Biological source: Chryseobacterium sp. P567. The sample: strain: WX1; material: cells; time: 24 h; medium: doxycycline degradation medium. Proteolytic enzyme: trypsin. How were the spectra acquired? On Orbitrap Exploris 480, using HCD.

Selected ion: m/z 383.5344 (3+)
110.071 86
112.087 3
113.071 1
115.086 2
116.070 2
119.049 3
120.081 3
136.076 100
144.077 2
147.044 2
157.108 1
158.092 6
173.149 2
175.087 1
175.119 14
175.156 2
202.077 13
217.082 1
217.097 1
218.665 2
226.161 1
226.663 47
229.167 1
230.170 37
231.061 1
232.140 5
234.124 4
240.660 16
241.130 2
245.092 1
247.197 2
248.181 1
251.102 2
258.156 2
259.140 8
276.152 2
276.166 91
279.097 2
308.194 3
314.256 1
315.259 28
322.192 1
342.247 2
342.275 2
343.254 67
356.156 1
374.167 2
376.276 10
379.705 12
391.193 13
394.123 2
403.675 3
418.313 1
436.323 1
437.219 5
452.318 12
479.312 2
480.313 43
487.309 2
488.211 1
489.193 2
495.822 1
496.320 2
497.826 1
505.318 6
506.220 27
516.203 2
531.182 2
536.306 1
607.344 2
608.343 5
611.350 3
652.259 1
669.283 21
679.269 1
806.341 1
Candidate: (+229.16)-IHYDDTR
P(correct): 99%
Could also be: none close
Calculated mass: 1147.5825 Da
Error: -1.0 ppm
Intensity explained: 80%
Bond coverage: 6 of 6
Precursor neutral mass: 1147.581 Da
Stretches of unproven order: none
Marked peaks: 175.119 [y1+] | 276.166 [y2+] | 391.193 [y3+] | 506.220 [y4+] | 669.283 [y5+] | 806.341 [y6+] | 403.675 [y6++] | 343.254 [b1+] | 480.313 [b2+] | 240.660 [b2++] | 322.192 [b3++] | 379.705 [b4++] | 437.219 [b5++] | 157.108 [y1-H2O+] | 158.092 [y1-NH3+] | 258.156 [y2-H2O+] | 259.140 [y2-NH3+] | 374.167 [y3-NH3+] | 488.211 [y4-H2O+] | 489.193 [y4-NH3+] | 652.259 [y5-NH3+] | 315.259 [a1+] | 452.318 [a2+] | 217.082 [int. DT] | 231.061 [int. DD] | 251.102 [int. YD-CO] | 279.097 [int. YD] | 394.123 [int. YDD] | 531.182 [int. HYDD] | 110.071 [immonium H] | 112.087 [immonium R-NH3] | 136.076 [immonium Y] | 230.170 [cleaved tag]